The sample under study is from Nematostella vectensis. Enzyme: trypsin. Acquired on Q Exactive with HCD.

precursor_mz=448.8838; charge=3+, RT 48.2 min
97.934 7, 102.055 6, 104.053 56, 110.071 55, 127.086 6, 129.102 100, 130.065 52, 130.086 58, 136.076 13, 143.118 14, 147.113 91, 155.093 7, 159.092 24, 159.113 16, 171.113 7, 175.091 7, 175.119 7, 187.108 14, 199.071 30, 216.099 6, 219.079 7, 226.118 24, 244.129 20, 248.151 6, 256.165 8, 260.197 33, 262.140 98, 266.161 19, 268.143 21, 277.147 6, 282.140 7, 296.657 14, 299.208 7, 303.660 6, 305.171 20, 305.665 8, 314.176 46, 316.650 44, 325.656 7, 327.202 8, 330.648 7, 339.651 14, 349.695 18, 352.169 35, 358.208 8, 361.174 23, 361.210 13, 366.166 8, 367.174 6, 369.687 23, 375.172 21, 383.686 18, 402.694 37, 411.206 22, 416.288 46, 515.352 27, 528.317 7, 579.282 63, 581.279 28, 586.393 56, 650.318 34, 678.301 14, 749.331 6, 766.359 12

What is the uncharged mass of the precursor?
The calculation (m/z − 1.00728) × 3 returns 1343.630 Da.

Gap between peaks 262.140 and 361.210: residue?
Gap of 99.070 observed, consistent with residue mass 99.068 for valine (V).

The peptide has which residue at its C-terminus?
Lysine (K).

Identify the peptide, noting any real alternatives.
1) HKWENAMSVDK [very high]

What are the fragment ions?
129.10: y1-H2O+, 262.14: y2+, 147.11: y1+, 579.28: y5+, 130.09: y1-NH3+, 104.05: M immonium, 110.07: H immonium, 650.32: y6+, 581.28: b4+, 159.09: W immonium, 375.17: b6-NH3++, 244.13: y2-H2O+, 266.16: b2+, 383.69: b6++, 159.11: SV-CO internal, 339.65: b5-NH3++, 187.11: SV internal, 678.30: b5-NH3+, 361.21: y3+, 766.36: b6+, 219.08: MS internal, 282.14: b4-H2O++, 102.06: E immonium, 248.15: b2-H2O+, 749.33: b6-NH3+

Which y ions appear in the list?
y1, y2, y3, y5 and y6.